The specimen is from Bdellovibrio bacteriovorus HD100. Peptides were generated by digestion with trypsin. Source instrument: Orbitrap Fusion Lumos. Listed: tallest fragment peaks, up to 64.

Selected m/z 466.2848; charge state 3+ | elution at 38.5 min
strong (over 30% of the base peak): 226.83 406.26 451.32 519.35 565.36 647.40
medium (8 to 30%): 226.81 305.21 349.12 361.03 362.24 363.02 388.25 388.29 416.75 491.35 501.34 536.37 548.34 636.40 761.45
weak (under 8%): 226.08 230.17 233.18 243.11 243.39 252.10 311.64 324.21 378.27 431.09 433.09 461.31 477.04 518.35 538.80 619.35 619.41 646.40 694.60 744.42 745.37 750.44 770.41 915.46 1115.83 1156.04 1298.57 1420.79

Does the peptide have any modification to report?
Yes, the peptide bears a TMTpro tag on the N-terminus and a TMTpro tag on K7.

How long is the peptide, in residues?
It contains 7 residues.

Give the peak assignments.
451.32 y1+ +K(+304.21) | 565.36 y2+ +N | 636.40 y3+ +A | 750.44 y4+ +N | 406.26 b1+ +(+304.21)-T | 519.35 b2+ +I | 647.40 b3+ +Q | 761.45 b4+ +N | 548.34 y2-NH3+ | 501.34 b2-H2O+ | 744.42 b4-NH3+ | 378.27 a1+ | 491.35 a2+ | 619.41 a3+ | 243.11 int. QN | 305.21 intact tag

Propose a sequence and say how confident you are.
(+304.21)-TIQNANK(+304.21), confident

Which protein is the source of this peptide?
Adenylate cyclase, putative (cyaB, Q6MRJ8), residues 500 to 506.

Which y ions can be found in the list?
y1, y2, y3 and y4.